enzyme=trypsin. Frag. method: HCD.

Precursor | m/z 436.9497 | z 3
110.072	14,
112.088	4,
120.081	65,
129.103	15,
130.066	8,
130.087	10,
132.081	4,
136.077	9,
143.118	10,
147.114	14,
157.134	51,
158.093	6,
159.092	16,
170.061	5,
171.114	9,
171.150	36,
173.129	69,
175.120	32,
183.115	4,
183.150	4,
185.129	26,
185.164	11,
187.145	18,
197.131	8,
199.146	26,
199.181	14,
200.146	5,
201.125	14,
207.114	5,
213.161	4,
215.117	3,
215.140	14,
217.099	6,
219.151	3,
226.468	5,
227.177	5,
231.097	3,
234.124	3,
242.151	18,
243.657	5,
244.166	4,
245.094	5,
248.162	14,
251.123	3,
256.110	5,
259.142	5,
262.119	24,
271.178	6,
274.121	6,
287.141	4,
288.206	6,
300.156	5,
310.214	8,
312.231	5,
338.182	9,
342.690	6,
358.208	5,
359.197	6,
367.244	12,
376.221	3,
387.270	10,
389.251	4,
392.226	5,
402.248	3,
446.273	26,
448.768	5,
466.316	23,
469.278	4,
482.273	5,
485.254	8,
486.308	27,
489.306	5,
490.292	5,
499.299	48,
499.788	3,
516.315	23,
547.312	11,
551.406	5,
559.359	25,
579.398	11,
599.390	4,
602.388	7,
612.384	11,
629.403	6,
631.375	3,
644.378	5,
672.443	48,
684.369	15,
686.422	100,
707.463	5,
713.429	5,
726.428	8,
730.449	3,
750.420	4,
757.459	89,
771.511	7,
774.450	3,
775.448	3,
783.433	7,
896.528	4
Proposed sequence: RPLVLQLIQTK, 45%; or RPLVLQLLQTK, 45%
The sequence fits with Ile and with Leu.
Ions assigned under the best match:
imm R-NH3 112.088
y1-H2O+ 129.103
y1-NH3+ 130.087
y1+ 147.114
b3-H2O++ 175.120
y2+ 248.162
y3-H2O+ 358.208
y3-NH3+ 359.197
b3+ 367.244
y3+ 376.221
b4+ 466.316
y4+ 489.306
a5+ 551.406
b5+ 579.398
y5+ 602.388
b6+ 707.463
y6-NH3+ 713.429
y6+ 730.449
Probable co-eluting peptide: FNIPNLR, charge 2, m/z 437.25; its peaks: b2+ 262.119, y2+ 288.206, y3+ 402.248, y4+ 499.299, y5+ 612.384, y6+ 726.428